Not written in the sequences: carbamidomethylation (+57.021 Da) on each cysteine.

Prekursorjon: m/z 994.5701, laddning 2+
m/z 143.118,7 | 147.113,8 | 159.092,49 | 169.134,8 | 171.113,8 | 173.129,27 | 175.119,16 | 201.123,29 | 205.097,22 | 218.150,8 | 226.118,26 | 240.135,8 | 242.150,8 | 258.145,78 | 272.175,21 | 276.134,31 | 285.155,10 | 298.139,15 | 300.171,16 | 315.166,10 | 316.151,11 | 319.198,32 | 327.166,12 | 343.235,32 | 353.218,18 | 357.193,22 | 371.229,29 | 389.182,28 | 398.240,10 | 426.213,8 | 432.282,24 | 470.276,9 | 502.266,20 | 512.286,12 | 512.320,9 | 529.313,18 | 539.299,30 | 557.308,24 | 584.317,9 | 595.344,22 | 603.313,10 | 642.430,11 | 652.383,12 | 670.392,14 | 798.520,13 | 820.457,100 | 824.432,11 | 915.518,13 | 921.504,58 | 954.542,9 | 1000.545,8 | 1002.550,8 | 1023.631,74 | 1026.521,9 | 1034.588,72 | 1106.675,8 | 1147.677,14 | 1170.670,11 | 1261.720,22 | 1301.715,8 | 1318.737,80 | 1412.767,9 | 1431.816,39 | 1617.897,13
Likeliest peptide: SLGLWLGNIITPQYITAK [99%]
Monoisotopic mass: 1987.1142 Da; Error: +5.7 ppm; Explained intensity: 77%; Organism: Acetivibrio thermocellus; Stretches of unproven order: S1-L2, P12-Q13
Peak labels:
m/z 143.118,7 [int. LG-CO] | 147.113,8 [y1] | 159.092,49 [W immonium] | 169.134,8 [?] | 171.113,8 [int. LG] | 173.129,27 [a2] | 175.119,16 [?] | 201.123,29 [b2] | 205.097,22 [?] | 218.150,8 [y2] | 226.118,26 [int. PQ] | 240.135,8 [b3-H2O] | 242.150,8 [?] | 258.145,78 [b3] | 272.175,21 [int. LW-CO] | 276.134,31 [?] | 285.155,10 [int. LGN] | 298.139,15 [?] | 300.171,16 [int. LW] | 315.166,10 [?] | 316.151,11 [?] | 319.198,32 [y3] | 327.166,12 [int. TPQ] | 343.235,32 [a4] | 353.218,18 [b4-H2O] | 357.193,22 [int. GLW] | 371.229,29 [b4] | 389.182,28 [int. PQY] | 398.240,10 [int. LGNI] | 426.213,8 [?] | 432.282,24 [y4] | 470.276,9 [int. LGLW] | 502.266,20 [int. PQYI] | 512.286,12 [?] | 512.320,9 [?] | 529.313,18 [a5] | 539.299,30 [b5-H2O] | 557.308,24 [b5] | 584.317,9 [?] | 595.344,22 [y5] | 603.313,10 [int. PQYIT] | 642.430,11 [?] | 652.383,12 [b6-H2O] | 670.392,14 [b6] | 798.520,13 [?] | 820.457,100 [y7] | 824.432,11 [b8-NH3] | 915.518,13 [?] | 921.504,58 [y8] | 954.542,9 [b9] | 1000.545,8 [?] | 1002.550,8 [?] | 1023.631,74 [?] | 1026.521,9 [?] | 1034.588,72 [y9] | 1106.675,8 [?] | 1147.677,14 [y10] | 1170.670,11 [?] | 1261.720,22 [y11] | 1301.715,8 [y12-NH3] | 1318.737,80 [y12] | 1412.767,9 [?] | 1431.816,39 [y13] | 1617.897,13 [y14]

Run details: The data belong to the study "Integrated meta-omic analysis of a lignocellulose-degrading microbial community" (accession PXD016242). Sample details: organism: SEM1b microbial consortium (Ruminiclostridium thermocellum, Coprothermobacter proteolyticus, Methanothermobacter thermautotrophicus and others); material: cells from culture; medium: spruce cellulose medium; time: 38 h. Protease used: trypsin. Fragment spectra were generated by HCD and measured on Q Exactive.